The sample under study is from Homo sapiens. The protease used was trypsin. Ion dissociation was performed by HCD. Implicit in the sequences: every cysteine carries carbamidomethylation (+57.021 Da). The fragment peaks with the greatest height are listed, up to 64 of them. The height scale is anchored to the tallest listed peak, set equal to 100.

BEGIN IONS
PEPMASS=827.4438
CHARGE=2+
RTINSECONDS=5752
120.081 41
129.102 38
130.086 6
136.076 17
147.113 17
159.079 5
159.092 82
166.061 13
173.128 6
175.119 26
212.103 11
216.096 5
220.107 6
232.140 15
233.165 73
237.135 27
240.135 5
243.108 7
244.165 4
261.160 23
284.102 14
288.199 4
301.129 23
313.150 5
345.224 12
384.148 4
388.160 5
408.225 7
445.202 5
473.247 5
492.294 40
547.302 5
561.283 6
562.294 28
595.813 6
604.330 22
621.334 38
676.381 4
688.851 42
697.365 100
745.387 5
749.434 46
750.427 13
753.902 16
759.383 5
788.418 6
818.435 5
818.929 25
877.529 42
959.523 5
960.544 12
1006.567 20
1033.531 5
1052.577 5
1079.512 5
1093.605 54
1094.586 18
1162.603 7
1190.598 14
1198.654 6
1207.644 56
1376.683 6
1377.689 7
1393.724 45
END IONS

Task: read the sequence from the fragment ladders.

From precursor m/z 827.4438 and charge 2+, the neutral mass comes to 1652.873 Da.

y series (read from the C-terminus; start 19.018, water plus a proton):
y1 175.119: +156.101 = R
y2 232.140: +57.021 = G
y3 345.224: +113.084 = L/I
y4 492.294: +147.070 = F
y5 621.334: +129.040 = E
y6 749.434: +128.100 = K
y7 877.529: +128.095 = K
y8 1006.567: +129.038 = E
y9 1093.605: +87.038 = S
y10 1207.644: +114.039 = N
y11 1393.724: +186.080 = W
Mass difference, last y ion to MH+: 260.16 = a mass that would fit F + L/I

b series read N-terminus first; origin at a proton (1.007):
b2 261.160: +260.153 = a mass that would fit F + L/I
b4 561.283: +300.123 = a mass that would fit H + Y, or N + W
b? 1033.531: +472.248 = an unassigned stretch

Putting the steps together: (260.153 Da)WNSEKKEFLGR. This is not a full sequence. Read L as L or I.

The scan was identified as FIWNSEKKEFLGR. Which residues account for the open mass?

FI weighs 260.152, for the gap of 260.153.
Calculated mass 1652.867 Da; observed 1652.873 Da.

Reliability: secure
Matched peaks: 175.119 is y1+, 232.140 is y2+, 345.224 is y3+, 492.294 is y4+, 621.334 is y5+, 749.434 is y6+, 877.529 is y7+, 1006.567 is y8+, 1093.605 is y9+, 547.302 is y9++, 1207.644 is y10+, 604.330 is y10++, 1393.724 is y11+, 697.365 is y11++, 753.902 is y12++, 261.160 is b2+, 561.283 is b4+, 1033.531 is b8+, 1162.603 is b9+, 1190.598 is y10-NH3+, 595.813 is y10-NH3++, 1376.683 is y11-NH3+, 688.851 is y11-NH3++, 745.387 is y12-NH3++, 233.165 is a2+, 818.435 is parent-H2O++, 818.929 is parent-NH3++, 301.129 is int WN, 388.160 is int WNS, 120.081 is imm F, 159.092 is imm W, 1377.689 is y11-NH3+ 13C